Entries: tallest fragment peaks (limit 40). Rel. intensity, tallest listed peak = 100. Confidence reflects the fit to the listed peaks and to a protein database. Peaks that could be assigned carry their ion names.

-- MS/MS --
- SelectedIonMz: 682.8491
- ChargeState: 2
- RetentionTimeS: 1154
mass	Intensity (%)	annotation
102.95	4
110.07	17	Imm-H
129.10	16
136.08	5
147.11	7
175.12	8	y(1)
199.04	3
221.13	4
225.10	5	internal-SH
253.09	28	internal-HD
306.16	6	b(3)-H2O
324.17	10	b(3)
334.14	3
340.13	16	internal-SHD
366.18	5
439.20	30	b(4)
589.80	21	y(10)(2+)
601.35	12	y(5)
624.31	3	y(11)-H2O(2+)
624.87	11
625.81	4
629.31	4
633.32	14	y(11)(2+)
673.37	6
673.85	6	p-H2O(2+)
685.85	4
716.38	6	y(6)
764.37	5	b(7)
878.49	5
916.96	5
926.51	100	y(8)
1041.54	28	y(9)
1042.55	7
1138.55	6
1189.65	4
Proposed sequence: VSHDPLDLQNAR
Match probability: 0.90
Modified residues: none | Observed mass: 1363.684 Da | Order taken from the database: P5-L6, L8-A11

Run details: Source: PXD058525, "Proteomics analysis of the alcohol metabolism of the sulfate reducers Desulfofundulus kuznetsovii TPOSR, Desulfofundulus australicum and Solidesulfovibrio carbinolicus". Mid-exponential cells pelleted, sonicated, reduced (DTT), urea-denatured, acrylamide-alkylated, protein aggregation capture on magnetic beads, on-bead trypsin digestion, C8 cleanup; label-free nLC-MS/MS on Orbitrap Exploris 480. Digestion of the proteins employed trypsin. The fragmentation method was HCD, and the measurements were made on Orbitrap Exploris 480.